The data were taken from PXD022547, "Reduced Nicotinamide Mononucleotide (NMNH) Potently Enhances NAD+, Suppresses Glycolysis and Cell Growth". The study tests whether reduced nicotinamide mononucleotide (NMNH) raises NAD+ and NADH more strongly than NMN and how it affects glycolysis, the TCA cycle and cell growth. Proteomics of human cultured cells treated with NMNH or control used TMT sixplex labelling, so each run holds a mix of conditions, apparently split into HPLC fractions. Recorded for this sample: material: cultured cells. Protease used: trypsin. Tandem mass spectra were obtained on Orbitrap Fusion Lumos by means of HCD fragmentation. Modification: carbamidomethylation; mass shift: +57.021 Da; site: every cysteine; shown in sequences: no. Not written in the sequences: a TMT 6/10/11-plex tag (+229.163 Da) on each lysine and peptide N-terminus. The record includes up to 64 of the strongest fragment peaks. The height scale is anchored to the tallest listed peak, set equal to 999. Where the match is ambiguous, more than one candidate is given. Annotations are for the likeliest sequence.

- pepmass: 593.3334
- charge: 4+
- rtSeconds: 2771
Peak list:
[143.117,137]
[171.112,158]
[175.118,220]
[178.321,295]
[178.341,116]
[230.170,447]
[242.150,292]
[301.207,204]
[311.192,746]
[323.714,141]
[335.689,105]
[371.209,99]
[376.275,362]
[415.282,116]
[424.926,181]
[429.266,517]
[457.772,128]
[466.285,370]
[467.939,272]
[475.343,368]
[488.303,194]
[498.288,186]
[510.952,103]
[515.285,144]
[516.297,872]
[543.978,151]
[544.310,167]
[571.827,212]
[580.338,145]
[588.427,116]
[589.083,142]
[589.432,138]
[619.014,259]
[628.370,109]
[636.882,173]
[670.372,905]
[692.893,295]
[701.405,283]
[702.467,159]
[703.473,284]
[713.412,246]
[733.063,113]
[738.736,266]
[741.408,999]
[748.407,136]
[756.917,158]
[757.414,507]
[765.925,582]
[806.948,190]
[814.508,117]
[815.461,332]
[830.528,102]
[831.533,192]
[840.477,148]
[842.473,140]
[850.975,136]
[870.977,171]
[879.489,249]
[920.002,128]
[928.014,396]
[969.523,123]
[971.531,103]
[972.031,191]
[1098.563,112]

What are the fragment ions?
{"y1": 175.118, "y3^2+": 323.714, "y5^2+": 466.285, "y5^3+": 311.192, "y7^2+": 580.338, "y8^2+": 636.882, "y8^3+": 424.926, "y9^2+": 701.405, "y9^3+": 467.939, "y10^2+": 765.925, "y10^3+": 510.952, "y11^2+": 815.461, "y11^3+": 543.978, "y12^2+": 850.975, "y13^2+": 879.489, "y14^2+": 928.014, "y14^3+": 619.014, "y15^2+": 971.531, "b1": 301.207, "b2": 429.266, "b3": 516.297, "b5": 670.372, "b6": 741.408, "b7": 840.477, "b8": 969.523, "b9": 1098.563, "y5-NH3^2+": 457.772, "y6-NH3^2+": 515.285, "y7-NH3^2+": 571.827, "y8-NH3^2+": 628.370, "y9-NH3^2+": 692.893, "y10-H2O^2+": 756.917, "y10-NH3^2+": 757.414, "y11-NH3^2+": 806.948, "y13-NH3^2+": 870.977, "b3-H2O": 498.288, "a3": 488.303, "a6": 713.412, "prec-NH3^4+": 589.083, "internal-AV-CO": 143.117, "internal-AV": 171.112, "whole tag": 230.170, "y11^3+ M+1": 544.310, "y15^2+ M+1": 972.031}

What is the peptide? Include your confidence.
AQSPGAVEEILDRENKR
Confidence: near certain
Alternatives: nothing close

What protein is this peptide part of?
BET1-like protein (BET1L, Q9NYM9), residues 7 to 23.

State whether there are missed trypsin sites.
Missed after R13 and K16; count 2.

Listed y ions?
y1, y3, y5, y7, y8, y9, y10, y11, y12, y13, y14 and y15.